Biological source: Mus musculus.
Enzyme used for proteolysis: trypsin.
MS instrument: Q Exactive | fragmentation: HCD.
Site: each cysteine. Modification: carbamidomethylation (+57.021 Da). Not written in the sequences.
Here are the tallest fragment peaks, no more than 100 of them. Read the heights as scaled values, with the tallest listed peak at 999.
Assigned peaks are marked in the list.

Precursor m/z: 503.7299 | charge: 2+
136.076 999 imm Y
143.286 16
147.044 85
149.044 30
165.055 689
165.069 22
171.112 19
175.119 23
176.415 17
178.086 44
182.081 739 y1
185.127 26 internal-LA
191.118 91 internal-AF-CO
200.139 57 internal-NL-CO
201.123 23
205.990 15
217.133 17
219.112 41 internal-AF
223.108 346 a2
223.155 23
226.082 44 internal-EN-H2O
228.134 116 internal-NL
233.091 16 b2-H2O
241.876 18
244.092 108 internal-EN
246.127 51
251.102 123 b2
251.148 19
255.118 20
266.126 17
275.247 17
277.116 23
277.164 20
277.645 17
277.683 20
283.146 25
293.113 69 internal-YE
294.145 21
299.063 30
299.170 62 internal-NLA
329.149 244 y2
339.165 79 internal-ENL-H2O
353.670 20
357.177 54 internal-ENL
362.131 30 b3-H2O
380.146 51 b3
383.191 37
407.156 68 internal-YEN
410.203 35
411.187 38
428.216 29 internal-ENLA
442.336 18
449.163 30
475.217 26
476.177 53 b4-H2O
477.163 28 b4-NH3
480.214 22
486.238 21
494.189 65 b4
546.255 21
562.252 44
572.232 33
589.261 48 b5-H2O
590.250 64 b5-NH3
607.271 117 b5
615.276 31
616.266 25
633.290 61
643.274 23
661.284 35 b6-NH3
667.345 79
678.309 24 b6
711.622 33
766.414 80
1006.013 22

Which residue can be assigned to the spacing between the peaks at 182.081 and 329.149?
Measured gap 147.068 versus residue mass 147.068: a match to phenylalanine (F).

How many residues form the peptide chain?
Residues: 8.

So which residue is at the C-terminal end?
That is tyrosine (Y).

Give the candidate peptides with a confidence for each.
SYENLAFY 99%

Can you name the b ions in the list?
b2, b3, b4, b5 and b6.

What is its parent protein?
Retinoid-inducible serine carboxypeptidase (Scpep1, Q920A5), residues 417 to 424.

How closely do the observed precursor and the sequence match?
From the calculated m/z, 503.7295, an error of +0.9 ppm follows.